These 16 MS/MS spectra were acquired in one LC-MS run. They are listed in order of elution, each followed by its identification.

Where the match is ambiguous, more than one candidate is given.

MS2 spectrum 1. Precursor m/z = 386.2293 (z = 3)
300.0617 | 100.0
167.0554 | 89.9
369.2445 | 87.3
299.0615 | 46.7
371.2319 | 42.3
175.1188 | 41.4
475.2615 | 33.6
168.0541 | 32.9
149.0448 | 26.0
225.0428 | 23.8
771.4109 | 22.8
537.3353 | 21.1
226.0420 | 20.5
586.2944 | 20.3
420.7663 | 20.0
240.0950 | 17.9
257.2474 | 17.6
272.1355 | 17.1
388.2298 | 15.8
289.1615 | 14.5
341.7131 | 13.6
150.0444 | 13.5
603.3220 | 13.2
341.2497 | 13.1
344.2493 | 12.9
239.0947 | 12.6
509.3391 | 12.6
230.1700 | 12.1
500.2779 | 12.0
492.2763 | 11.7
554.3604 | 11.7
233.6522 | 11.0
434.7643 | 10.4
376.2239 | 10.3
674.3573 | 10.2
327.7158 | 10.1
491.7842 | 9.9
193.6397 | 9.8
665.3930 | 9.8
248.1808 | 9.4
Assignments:
175.12 → y1
289.16 → y2
388.23 → y3
475.26 → y4
603.32 → y5
674.36 → y6
771.41 → y7
193.64 → b1(2+)
554.36 → b3
341.71 → b4(2+)
434.76 → b6(2+)
491.78 → b7(2+)
272.14 → y2-NH3
586.29 → y5-NH3
233.65 → b2-NH3(2+)
537.34 → b3-NH3
665.39 → b4-NH3
376.22 → b5-H2O(2+)
230.17 → cleaved tag
ID: (+229.16)-RPAQSVNR [high]
Share of listed intensity explained: 33% | Cleavages seen: 7 of 7 | From protein: THO complex subunit 4 (ALYREF, Q86V81)

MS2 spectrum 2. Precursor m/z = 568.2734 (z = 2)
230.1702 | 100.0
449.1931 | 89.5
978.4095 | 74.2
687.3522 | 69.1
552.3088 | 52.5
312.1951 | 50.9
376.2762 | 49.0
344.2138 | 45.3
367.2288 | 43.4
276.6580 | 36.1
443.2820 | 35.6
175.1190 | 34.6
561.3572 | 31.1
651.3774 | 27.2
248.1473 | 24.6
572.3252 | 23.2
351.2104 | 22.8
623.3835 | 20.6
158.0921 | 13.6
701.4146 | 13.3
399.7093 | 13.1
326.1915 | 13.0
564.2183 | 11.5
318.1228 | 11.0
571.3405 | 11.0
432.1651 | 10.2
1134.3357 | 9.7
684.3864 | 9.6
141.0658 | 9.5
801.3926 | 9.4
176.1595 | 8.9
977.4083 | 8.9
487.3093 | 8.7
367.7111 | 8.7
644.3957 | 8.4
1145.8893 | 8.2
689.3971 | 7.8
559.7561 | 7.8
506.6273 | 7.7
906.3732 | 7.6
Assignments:
175.12 → y1
449.19 → y3
564.22 → y4
344.21 → b1
443.28 → b2
572.33 → b3
687.35 → b4
801.39 → b5
158.09 → y1-NH3
318.12 → y2-NH3
432.17 → y3-NH3
559.76 → parent-NH3(2+)
230.17 → cleaved tag
ID: (+229.16)-NVEDNC(+57.02)R [high]
Share of listed intensity explained: 44% | Cleavages seen: 6 of 6 | From protein: Thrombospondin-3 (THBS3, P49746)

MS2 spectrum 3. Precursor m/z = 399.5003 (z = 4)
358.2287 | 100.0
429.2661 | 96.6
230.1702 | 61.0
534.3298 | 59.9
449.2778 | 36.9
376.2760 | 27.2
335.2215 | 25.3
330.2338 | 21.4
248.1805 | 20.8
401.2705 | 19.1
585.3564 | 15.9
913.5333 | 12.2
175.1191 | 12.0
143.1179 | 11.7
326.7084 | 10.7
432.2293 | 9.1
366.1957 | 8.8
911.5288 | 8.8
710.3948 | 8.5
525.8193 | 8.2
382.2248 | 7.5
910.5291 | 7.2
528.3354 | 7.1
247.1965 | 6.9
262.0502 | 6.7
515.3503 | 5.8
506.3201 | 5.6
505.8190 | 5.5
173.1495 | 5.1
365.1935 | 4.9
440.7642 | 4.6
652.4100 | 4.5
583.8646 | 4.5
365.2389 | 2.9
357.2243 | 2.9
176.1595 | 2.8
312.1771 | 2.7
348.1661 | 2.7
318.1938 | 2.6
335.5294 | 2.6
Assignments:
376.28 → y1
335.22 → y3(2+)
449.28 → y5(2+)
505.82 → y6(2+)
534.33 → y7(2+)
583.86 → y8(2+)
358.23 → b1
429.27 → b2
528.34 → b3
585.36 → b4
515.35 → y2-NH3
652.41 → y3-NH3
326.71 → y3-NH3(2+)
440.76 → y5-NH3(2+)
525.82 → y7-NH3(2+)
330.23 → a1
401.27 → a2
230.17 → cleaved tag
506.32 → y6(2+) isotope
ID: (+229.16)-QAVGLVEHRK(+229.16) [high]
Share of listed intensity explained: 78% | Cleavages seen: 7 of 9 | From protein: Unconventional prefoldin RPB5 interactor 1 (URI1, O94763)

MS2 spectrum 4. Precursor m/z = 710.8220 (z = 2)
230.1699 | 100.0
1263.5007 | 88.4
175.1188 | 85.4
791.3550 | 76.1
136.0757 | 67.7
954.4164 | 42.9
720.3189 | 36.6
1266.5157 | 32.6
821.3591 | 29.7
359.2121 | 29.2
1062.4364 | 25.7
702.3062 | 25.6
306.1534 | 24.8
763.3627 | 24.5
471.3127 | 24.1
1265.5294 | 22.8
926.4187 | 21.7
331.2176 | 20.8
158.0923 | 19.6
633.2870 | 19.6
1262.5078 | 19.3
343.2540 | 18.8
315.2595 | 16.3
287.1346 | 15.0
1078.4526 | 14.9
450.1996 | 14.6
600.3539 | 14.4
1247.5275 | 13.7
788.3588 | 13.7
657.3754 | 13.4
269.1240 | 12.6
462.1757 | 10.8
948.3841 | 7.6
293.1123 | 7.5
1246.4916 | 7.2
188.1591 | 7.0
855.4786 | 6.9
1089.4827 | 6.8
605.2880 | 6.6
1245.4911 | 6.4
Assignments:
175.12 → y1
788.36 → y6
948.38 → y7
1062.44 → y8
359.21 → b1
633.29 → b3
720.32 → b4
791.36 → b5
954.42 → b6
158.09 → y1-NH3
287.13 → y2-NH3
450.20 → y3-NH3
331.22 → a1
605.29 → a3
763.36 → a5
926.42 → a6
702.31 → parent-NH3(2+)
293.11 → internal YE
136.08 → Imm-Y
230.17 → cleaved tag
ID: (+229.16)-ENC(+57.02)SAYYER [high]
Share of listed intensity explained: 63% | Cleavages seen: 7 of 8 | From protein: Catechol O-methyltransferase domain-containing protein 1 (COMTD1, Q86VU5)
Looks chimeric with: (+229.16)-LQEGPTSC(+57.02)SGR/2 at m/z 710.86, with b2 471.31, b3 600.35, b4 657.38, y8 821.36, b6 855.48, y10 1078.45

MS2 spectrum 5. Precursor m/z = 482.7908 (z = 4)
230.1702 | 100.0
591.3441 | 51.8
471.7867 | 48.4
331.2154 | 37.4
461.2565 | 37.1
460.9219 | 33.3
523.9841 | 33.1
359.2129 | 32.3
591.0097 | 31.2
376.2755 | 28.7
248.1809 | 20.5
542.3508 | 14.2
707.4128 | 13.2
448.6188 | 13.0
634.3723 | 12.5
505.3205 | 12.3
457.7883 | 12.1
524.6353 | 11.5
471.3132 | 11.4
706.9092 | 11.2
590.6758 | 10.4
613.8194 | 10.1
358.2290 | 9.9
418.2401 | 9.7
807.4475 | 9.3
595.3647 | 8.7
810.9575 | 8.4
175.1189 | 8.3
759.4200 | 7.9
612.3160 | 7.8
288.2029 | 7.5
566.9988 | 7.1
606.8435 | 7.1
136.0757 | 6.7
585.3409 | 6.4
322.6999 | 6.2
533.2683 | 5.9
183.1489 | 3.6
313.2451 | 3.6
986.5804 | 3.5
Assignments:
376.28 → y1
505.32 → y2
331.22 → y3(2+)
986.58 → y6
448.62 → y7(3+)
523.98 → y9(3+)
359.21 → b1
471.79 → b4(2+)
634.37 → b7(2+)
322.70 → y3-NH3(2+)
759.42 → y4-NH3
230.17 → cleaved tag
ID: (+229.16)-EPEK(+229.16)PIDREK(+229.16) [high]
Share of listed intensity explained: 47% | Cleavages seen: 6 of 9 | From protein: Histone deacetylase complex subunit SAP18 (SAP18, O00422)

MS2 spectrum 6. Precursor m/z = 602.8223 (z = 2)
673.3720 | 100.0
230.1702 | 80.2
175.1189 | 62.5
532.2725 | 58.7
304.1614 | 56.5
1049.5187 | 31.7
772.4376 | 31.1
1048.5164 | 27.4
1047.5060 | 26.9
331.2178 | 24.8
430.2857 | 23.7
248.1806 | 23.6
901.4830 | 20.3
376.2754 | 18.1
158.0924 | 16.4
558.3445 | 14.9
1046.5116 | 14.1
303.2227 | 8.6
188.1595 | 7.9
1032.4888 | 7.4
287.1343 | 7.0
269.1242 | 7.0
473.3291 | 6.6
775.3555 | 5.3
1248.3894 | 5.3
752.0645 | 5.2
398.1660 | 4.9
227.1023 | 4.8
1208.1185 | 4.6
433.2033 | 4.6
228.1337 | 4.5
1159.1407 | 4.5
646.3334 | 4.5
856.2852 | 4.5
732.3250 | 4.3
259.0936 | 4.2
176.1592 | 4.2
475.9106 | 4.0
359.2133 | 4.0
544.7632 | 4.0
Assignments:
175.12 → y1
304.16 → y2
433.20 → y3
532.27 → y4
775.36 → y6
331.22 → b1
430.29 → b2
558.34 → b3
673.37 → b4
772.44 → b5
901.48 → b6
158.09 → y1-NH3
287.13 → y2-NH3
303.22 → a1
228.13 → internal VQ
259.09 → internal EE
230.17 → cleaved tag
ID: (+229.16)-TVQDVEER [high]
Share of listed intensity explained: 70% | Cleavages seen: 7 of 7 | From protein: Son of sevenless homolog 2 (SOS2, Q07890)

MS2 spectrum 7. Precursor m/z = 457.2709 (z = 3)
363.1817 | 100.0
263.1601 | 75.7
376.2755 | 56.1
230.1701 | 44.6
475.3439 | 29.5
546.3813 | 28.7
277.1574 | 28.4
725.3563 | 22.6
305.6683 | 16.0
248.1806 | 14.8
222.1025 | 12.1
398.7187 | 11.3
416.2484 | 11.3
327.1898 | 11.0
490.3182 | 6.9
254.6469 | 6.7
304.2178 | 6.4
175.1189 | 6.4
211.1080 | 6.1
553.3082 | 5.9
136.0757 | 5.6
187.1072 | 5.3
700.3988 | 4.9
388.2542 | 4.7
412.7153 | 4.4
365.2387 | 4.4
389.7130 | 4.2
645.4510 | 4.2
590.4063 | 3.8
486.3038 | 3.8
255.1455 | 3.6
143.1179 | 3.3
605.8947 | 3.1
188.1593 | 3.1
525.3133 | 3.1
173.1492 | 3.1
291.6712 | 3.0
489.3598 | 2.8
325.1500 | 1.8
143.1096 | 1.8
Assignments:
376.28 → y1
475.34 → y2
546.38 → y3
645.45 → y4
416.25 → b1
553.31 → b2
277.16 → b2(2+)
305.67 → b3(2+)
725.36 → b4
363.18 → b4(2+)
412.72 → b5(2+)
388.25 → a1
525.31 → a2
230.17 → cleaved tag
ID: (+229.16)-WHGDVAVK(+229.16) [high]
Share of listed intensity explained: 63% | Cleavages seen: 7 of 7

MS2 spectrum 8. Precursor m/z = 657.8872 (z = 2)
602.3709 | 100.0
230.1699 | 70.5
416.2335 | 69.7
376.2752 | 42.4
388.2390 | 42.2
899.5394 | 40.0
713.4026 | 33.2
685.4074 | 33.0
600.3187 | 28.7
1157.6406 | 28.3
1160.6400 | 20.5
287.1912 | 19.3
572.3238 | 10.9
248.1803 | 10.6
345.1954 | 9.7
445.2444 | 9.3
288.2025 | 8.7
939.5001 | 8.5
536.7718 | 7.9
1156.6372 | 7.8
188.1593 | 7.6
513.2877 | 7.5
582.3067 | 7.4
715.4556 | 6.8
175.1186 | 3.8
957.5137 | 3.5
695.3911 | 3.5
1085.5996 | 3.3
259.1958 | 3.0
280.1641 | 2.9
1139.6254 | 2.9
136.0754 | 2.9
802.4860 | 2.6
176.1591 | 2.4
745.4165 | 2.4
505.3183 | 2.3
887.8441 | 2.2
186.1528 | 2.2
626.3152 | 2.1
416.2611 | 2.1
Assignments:
376.28 → y1
505.32 → y2
602.37 → y3
715.46 → y4
802.49 → y5
899.54 → y6
287.19 → b1
416.23 → b2
513.29 → b3
600.32 → b4
713.40 → b5
939.50 → b7
582.31 → b4-H2O
695.39 → b5-H2O
259.20 → a1
388.24 → a2
572.32 → a4
685.41 → a5
230.17 → cleaved tag
ID: (+229.16)-GEPSLPEK(+229.16) [high]
Share of listed intensity explained: 79% | Cleavages seen: 7 of 7 | From protein: Tyrosine-protein phosphatase non-receptor type 1 (PTPN1, P18031)

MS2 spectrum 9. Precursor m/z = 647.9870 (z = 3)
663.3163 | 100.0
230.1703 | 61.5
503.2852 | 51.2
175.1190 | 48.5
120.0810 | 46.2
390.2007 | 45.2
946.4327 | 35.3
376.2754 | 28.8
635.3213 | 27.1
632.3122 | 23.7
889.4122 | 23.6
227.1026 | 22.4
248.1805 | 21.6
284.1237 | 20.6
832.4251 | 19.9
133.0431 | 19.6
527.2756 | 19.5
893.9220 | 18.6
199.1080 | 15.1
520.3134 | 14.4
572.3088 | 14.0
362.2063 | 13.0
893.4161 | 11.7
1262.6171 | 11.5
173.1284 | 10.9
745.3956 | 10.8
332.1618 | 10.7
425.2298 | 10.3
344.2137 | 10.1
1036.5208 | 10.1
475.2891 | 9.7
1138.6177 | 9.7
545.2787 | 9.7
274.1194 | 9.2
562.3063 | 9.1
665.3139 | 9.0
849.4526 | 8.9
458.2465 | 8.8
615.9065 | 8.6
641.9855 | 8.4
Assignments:
175.12 → y1
562.31 → y5
849.45 → y8
425.23 → y8(2+)
527.28 → y10(2+)
390.20 → b1
503.29 → b2
663.32 → b3
889.41 → b5
946.43 → b6
458.25 → y4-NH3
545.28 → y5-NH3
632.31 → y6-NH3
745.40 → y7-NH3
832.43 → y8-NH3
1036.52 → y10-NH3
1262.62 → y12-NH3
362.21 → a1
475.29 → a2
635.32 → a3
641.99 → parent-H2O(3+)
199.11 → internal PE-CO
227.10 → internal PE
284.12 → internal PEG
120.08 → Imm-F
133.04 → Imm-C(cam)
230.17 → cleaved tag
ID: (+229.16)-C(+57.02)LC(+57.02)PEGFSLSSSGRR [high]
Share of listed intensity explained: 80% | Cleavages seen: 8 of 14 | From protein: Fibrillin-1 (FBN1, P35555)

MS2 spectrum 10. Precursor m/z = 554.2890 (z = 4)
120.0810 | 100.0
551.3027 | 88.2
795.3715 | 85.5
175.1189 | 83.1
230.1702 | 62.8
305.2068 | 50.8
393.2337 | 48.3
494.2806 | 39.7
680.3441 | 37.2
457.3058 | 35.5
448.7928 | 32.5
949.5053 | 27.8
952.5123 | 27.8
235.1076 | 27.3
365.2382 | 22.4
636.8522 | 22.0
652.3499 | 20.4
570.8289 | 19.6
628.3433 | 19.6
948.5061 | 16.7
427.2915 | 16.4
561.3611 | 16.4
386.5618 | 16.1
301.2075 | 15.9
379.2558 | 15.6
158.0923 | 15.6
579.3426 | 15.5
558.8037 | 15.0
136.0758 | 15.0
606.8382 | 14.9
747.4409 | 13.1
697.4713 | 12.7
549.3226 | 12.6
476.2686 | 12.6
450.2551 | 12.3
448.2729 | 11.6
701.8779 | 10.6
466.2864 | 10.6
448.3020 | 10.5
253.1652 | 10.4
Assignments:
175.12 → y1
457.31 → y7(2+)
305.21 → y7(3+)
579.34 → y9(2+)
386.56 → y9(3+)
636.85 → y10(2+)
393.23 → b1
494.28 → b2
551.30 → b3
680.34 → b4
795.37 → b5
158.09 → y1-NH3
448.30 → y7-H2O(2+)
448.79 → y7-NH3(2+)
570.83 → y9-NH3(2+)
628.34 → y10-NH3(2+)
701.88 → y11-NH3(2+)
476.27 → b2-H2O
365.24 → a1
466.29 → a2
652.35 → a4
120.08 → Imm-F
136.08 → Imm-Y
230.17 → cleaved tag
ID: (+229.16)-YTGEDFDEDLRTVLRR [high]
Share of listed intensity explained: 77% | Cleavages seen: 9 of 15 | From protein: Cytoplasmic dynein 1 heavy chain 1 (DYNC1H1, Q14204)

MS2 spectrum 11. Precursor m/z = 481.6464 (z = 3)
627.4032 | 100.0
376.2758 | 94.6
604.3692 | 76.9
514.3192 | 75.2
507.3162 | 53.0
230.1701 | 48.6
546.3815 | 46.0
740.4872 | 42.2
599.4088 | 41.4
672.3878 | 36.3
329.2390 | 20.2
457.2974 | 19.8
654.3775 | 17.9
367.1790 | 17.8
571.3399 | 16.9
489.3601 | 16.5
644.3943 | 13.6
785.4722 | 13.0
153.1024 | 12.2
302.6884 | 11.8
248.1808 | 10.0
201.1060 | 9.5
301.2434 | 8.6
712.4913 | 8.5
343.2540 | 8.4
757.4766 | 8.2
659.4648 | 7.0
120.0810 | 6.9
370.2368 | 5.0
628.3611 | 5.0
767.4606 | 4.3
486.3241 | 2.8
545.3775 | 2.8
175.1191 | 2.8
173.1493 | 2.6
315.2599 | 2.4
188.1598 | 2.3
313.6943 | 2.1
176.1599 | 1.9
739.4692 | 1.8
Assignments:
376.28 → y1
507.32 → y2
604.37 → y3
302.69 → y3(2+)
329.24 → b1
457.30 → b2
514.32 → b3
627.40 → b4
740.49 → b5
301.24 → a1
486.32 → a3
599.41 → a4
712.49 → a5
230.17 → cleaved tag
ID: (+229.16)-VQGLLVPMK(+229.16) [fairly high]
Share of listed intensity explained: 69% | Cleavages seen: 8 of 8 | From protein: Nuclear pore complex protein Nup214 (NUP214, P35658)

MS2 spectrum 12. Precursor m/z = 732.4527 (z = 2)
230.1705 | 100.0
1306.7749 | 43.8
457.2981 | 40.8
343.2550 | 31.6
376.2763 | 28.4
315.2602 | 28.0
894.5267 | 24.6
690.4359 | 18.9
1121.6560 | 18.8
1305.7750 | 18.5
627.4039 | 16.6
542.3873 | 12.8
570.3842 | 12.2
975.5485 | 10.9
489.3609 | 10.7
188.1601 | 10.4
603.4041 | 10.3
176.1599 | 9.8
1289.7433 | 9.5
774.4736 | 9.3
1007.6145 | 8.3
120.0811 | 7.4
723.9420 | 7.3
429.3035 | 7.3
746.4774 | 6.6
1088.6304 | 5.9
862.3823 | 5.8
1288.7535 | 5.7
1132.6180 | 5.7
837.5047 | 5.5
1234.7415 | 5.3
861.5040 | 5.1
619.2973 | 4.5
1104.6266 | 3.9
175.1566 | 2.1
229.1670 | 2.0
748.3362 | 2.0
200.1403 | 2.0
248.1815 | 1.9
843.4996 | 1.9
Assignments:
376.28 → y1
489.36 → y2
603.40 → y3
690.44 → y4
837.50 → y5
894.53 → y6
1007.61 → y7
1121.66 → y8
343.26 → b1
457.30 → b2
570.38 → b3
627.40 → b4
774.47 → b5
861.50 → b6
975.55 → b7
1088.63 → b8
1104.63 → y8-NH3
843.50 → b6-H2O
315.26 → a1
429.30 → a2
542.39 → a3
746.48 → a5
723.94 → parent-NH3(2+)
120.08 → Imm-F
230.17 → cleaved tag
ID: (+229.16)-INLGFSNLK(+229.16) [high]
Share of listed intensity explained: 77% | Cleavages seen: 8 of 8 | From protein: Scavenger receptor cysteine-rich domain-containing protein DMBT1 (DMBT1, Q9UGM3)

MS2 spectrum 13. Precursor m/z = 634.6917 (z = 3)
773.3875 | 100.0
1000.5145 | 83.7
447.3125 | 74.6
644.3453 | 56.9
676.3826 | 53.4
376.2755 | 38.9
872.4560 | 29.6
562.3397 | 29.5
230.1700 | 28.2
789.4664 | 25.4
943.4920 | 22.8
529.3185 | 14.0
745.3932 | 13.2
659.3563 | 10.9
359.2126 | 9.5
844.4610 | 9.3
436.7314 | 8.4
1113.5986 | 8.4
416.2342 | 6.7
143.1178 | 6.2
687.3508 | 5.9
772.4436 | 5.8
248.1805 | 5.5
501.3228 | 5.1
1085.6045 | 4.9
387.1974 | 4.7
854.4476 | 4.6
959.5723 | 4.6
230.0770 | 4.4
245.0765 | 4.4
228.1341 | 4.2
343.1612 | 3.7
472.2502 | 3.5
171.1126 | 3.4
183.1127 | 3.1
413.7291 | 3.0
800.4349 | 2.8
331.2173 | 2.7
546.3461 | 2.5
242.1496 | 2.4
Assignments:
376.28 → y1
447.31 → y2
562.34 → y3
676.38 → y4
789.47 → y5
959.57 → y7
359.21 → b1
416.23 → b2
529.32 → b3
644.35 → b4
773.39 → b5
872.46 → b6
943.49 → b7
1000.51 → b8
1113.60 → b9
659.36 → y4-NH3
854.45 → b6-H2O
331.22 → a1
501.32 → a3
745.39 → a5
844.46 → a6
1085.60 → a9
143.12 → internal GL-CO
171.11 → internal GL
228.13 → internal IN
230.08 → internal ND
242.15 → internal AGI
245.08 → internal DE
343.16 → internal IND
230.17 → cleaved tag
ID: (+229.16)-EGLDEVAGIINDAK(+229.16) [high]
Share of listed intensity explained: 94% | Cleavages seen: 13 of 13 | From protein: Cytoskeleton-associated protein 5 (CKAP5, Q14008)

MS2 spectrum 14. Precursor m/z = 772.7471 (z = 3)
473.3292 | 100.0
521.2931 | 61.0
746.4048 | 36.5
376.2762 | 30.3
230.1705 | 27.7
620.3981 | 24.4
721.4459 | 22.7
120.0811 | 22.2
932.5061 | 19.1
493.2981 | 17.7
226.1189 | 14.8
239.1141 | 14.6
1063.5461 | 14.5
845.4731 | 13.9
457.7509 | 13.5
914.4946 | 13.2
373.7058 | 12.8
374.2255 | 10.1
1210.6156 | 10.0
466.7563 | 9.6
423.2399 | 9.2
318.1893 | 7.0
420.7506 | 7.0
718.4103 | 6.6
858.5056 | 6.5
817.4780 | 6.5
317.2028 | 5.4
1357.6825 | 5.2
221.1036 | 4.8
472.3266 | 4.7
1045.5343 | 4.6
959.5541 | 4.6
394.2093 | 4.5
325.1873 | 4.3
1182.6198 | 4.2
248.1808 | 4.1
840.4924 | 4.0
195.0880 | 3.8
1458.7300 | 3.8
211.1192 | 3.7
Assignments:
376.28 → y1
473.33 → y2
620.40 → y3
721.45 → y4
858.51 → y5
959.55 → y6
317.20 → b1
374.23 → b2
521.29 → b3
746.40 → b5
845.47 → b6
932.51 → b7
1063.55 → b8
1210.62 → b9
1357.68 → b10
1458.73 → b11
840.49 → y5-H2O
420.75 → y5-H2O(2+)
914.49 → b7-H2O
1045.53 → b8-H2O
493.30 → a3
718.41 → a5
817.48 → a6
1182.62 → a9
211.12 → internal TH-CO
221.10 → internal TH-H2O
226.12 → internal PQ
239.11 → internal TH
325.19 → internal PQV
120.08 → Imm-F
230.17 → cleaved tag
ID: (+229.16)-SGFPQVSMFFTHTFPK(+229.16) [high]
Share of listed intensity explained: 88% | Cleavages seen: 14 of 15 | From protein: Histidine-rich glycoprotein (HRG, P04196)

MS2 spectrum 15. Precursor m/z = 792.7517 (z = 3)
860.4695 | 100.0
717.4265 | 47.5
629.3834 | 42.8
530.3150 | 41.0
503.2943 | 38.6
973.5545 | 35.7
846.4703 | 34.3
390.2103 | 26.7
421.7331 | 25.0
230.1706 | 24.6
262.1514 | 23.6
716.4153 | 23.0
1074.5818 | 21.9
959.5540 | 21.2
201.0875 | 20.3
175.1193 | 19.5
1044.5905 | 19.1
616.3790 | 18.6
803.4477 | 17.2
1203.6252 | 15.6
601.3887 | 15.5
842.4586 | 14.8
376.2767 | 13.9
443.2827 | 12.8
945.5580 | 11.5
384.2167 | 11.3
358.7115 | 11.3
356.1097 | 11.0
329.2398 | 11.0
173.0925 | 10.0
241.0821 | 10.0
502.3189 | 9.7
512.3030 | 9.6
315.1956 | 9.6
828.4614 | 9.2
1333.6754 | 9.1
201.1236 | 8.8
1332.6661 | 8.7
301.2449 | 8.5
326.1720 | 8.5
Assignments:
175.12 → y1
262.15 → y2
390.21 → y3
503.29 → y4
616.38 → y5
717.43 → y6
846.47 → y7
959.55 → y8
1074.58 → y9
1203.63 → y10
1332.67 → y11
329.24 → b1
443.28 → b2
530.32 → b3
629.38 → b4
716.42 → b5
803.45 → b6
860.47 → b7
973.55 → b8
1044.59 → b9
828.46 → y7-H2O
512.30 → b3-H2O
842.46 → b7-H2O
301.24 → a1
502.32 → a3
601.39 → a4
945.56 → a8
173.09 → internal AE-CO
201.09 → internal AE
230.17 → cleaved tag
1333.68 → y11 isotope
ID: (+229.16)-VNSVSSGLAEEDLETLLQSR [high]
Share of listed intensity explained: 87% | Cleavages seen: 19 of 19 | From protein: Citramalyl-CoA lyase, mitochondrial (CLYBL, Q8N0X4)

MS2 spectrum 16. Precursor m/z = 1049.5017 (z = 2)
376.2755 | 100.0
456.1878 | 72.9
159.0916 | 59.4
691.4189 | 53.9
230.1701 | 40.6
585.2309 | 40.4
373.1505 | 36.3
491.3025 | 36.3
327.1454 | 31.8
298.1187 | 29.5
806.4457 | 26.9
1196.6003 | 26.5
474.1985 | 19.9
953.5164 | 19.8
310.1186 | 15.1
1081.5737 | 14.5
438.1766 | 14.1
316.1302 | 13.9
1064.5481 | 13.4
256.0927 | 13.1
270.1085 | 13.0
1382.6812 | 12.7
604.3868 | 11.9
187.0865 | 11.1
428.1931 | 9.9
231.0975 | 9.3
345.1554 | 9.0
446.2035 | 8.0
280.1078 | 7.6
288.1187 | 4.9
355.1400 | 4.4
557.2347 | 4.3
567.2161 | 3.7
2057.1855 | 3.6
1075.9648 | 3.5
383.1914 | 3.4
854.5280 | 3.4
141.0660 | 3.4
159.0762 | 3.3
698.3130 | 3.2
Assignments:
376.28 → y1
491.30 → y2
604.39 → y3
691.42 → y4
806.45 → y5
953.52 → y6
1081.57 → y7
1196.60 → y8
1382.68 → y9
316.13 → b2
373.15 → b3
474.20 → b4
1064.55 → y7-NH3
298.12 → b2-H2O
355.14 → b3-H2O
456.19 → b4-H2O
585.23 → b5-H2O
698.31 → b6-H2O
345.16 → a3
446.20 → a4
141.07 → internal GT-H2O
159.08 → internal GT
231.10 → internal TE
270.11 → internal GTE-H2O
288.12 → internal GTE
159.09 → Imm-W
230.17 → cleaved tag
ID: (+42.01)-SWGTELWDQFDSLDK(+229.16) [high]
Share of listed intensity explained: 85% | Cleavages seen: 12 of 14 | From protein: Formin-binding protein 1-like (FNBP1L, Q5T0N5)

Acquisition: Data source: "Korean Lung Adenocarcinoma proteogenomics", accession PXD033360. Organism(s): Homo sapiens. Sample conditions: material: lung tissue; clinical group: never-smoker lung adenocarcinoma without EGFR or ALK alteration; extract: tryptic peptides, high-pH reversed-phase fraction, global proteome; fraction: 5. Proteolytic enzyme: trypsin. Peptides were fragmented with HCD and the spectra were recorded on Q Exactive.